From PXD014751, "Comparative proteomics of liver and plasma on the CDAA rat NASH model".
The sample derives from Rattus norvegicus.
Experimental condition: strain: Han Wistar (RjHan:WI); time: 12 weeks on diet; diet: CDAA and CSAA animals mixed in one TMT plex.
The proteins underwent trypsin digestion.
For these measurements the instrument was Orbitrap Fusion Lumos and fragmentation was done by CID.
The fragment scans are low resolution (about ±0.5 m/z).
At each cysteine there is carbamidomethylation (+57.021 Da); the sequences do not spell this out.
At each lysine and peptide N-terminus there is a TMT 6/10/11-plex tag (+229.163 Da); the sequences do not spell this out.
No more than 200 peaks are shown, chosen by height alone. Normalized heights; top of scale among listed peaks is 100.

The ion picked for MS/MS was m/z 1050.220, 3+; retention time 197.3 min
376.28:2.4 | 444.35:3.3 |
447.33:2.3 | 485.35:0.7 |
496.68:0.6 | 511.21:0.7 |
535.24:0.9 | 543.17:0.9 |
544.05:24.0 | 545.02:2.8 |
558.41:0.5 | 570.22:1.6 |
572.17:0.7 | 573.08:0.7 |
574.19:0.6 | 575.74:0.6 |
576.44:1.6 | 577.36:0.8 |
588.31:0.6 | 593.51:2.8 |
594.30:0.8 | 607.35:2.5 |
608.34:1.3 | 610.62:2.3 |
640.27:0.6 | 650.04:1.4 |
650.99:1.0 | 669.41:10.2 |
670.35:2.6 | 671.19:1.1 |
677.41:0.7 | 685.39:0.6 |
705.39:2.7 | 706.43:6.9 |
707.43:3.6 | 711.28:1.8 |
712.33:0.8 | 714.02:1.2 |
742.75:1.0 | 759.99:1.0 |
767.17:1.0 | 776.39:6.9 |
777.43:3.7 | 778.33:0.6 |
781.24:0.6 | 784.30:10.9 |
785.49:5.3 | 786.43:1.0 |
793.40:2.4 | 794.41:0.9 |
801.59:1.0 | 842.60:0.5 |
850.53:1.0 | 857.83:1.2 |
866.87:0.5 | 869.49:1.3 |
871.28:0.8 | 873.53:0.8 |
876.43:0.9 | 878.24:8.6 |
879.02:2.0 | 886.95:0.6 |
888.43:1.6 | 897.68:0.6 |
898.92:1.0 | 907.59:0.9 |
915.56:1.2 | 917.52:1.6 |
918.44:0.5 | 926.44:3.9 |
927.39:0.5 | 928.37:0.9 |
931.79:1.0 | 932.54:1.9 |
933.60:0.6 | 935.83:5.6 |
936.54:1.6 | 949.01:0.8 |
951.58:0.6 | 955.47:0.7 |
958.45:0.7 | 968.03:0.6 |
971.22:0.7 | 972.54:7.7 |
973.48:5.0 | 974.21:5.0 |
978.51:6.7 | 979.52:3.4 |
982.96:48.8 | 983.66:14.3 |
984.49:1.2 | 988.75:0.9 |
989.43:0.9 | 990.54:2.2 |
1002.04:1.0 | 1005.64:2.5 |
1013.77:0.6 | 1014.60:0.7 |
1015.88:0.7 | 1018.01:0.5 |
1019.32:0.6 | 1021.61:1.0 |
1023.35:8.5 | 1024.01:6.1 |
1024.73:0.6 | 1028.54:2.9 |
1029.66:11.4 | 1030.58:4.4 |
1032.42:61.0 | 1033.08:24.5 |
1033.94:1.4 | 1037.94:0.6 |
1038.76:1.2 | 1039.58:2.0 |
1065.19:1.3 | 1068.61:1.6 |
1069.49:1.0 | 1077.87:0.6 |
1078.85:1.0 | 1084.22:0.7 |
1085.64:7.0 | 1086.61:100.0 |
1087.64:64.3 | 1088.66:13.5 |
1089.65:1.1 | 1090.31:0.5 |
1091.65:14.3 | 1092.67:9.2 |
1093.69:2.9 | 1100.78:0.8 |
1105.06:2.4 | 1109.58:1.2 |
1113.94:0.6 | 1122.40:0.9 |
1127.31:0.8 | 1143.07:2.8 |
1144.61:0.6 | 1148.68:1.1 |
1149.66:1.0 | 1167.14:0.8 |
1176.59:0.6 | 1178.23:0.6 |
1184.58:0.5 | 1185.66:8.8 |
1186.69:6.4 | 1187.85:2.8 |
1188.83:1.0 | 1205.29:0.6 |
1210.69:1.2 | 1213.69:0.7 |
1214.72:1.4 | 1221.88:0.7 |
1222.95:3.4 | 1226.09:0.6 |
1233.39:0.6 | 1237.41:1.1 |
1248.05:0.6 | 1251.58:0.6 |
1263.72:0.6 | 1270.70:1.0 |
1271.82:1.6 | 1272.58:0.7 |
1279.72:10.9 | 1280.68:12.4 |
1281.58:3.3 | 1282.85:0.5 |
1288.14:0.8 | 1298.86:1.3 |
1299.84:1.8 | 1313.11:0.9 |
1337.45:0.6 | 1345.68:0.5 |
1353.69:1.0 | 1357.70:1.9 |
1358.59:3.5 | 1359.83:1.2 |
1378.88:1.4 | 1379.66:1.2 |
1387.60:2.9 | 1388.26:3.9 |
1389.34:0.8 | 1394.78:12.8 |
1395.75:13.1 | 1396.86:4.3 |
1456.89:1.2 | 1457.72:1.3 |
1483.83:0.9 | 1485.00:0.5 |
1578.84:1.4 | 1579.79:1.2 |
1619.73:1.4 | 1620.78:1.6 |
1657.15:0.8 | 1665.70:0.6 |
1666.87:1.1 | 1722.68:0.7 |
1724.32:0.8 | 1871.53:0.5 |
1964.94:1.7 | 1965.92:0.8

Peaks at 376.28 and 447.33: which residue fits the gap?
The peaks are 71.05 apart, matching alanine (A) with residue mass 71.04.

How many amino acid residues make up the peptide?
27 residues.

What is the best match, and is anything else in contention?
TIYVSGQIGMDPSSGQLVPGGVAEEAK (very strong)

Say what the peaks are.
376.28  y1+
444.35  b2+
447.33  y2+
544.05  y9++
593.51  y10++
607.35  b3+
608.34  b3+ iso1
705.39  y4+
706.43  b4+
707.43  b4+ iso1
776.39  y5+
777.43  y5+ iso1
793.40  b5+
794.41  b5+ iso1
878.24  y16++
972.54  y8-NH3+
978.51  b7+
979.52  b7+ iso1
982.96  b17++
1023.35  b18-H2O++
1029.66  y19++
1032.42  b18++
1086.61  y9+
1087.64  y9+ iso1
1091.65  b8+
1092.67  b8+ iso1
1185.66  y10+
1186.69  y10+ iso1
1279.72  b10+
1280.68  y11-H2O+
1281.58  y11-H2O+ iso1
1394.78  b11+
1395.75  b11+ iso1

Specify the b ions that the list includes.
b2, b3, b4, b5, b7, b8, b10, b11, b17 and b18.

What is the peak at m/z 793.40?
The ion b5+ accounts for m/z 793.40: the first 5 residues (TIYVS), charge 1+.

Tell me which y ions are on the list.
y1, y2, y4, y5, y9, y10, y16 and y19.

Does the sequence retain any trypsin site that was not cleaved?
Missed cleavages: none.